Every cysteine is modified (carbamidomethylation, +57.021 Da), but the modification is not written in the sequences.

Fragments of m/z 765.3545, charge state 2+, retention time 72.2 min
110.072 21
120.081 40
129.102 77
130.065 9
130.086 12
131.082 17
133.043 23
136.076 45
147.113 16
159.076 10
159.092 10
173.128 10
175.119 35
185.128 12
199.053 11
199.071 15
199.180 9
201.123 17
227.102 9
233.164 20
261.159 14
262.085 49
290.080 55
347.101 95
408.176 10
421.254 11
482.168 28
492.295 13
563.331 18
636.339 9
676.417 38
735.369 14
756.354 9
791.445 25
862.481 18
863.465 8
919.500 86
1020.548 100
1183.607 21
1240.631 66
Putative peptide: CEGYTGADLAAFVR
Assignment confidence: confident
Calculated mass: 1528.6980 Da
Error: -2.3 ppm
Explained intensity: 71%
Bond coverage: 11 of 13
Precursor neutral mass: 1528.694 Da
Order not shown by the fragments: C1-E2, F12-V13
Marked peaks: 175.119 y1+ | 421.254 y3+ | 492.295 y4+ | 563.331 y5+ | 676.417 y6+ | 791.445 y7+ | 862.481 y8+ | 919.500 y9+ | 1020.548 y10+ | 1183.607 y11+ | 1240.631 y12+ | 290.080 b2+ | 347.101 b3+ | 133.043 a1+ | 262.085 a2+ | 756.354 precursor-H2O++ | 131.082 internal-TG-CO | 159.076 internal-TG | 185.128 internal-LA | 120.081 immonium F | 136.076 immonium Y

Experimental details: The sample derives from Nasonia vitripennis. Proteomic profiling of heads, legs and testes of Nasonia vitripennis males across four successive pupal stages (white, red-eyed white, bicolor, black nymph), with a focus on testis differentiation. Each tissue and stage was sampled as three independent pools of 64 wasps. Digested with trypsin. The mass spectrometer was Q Exactive HF.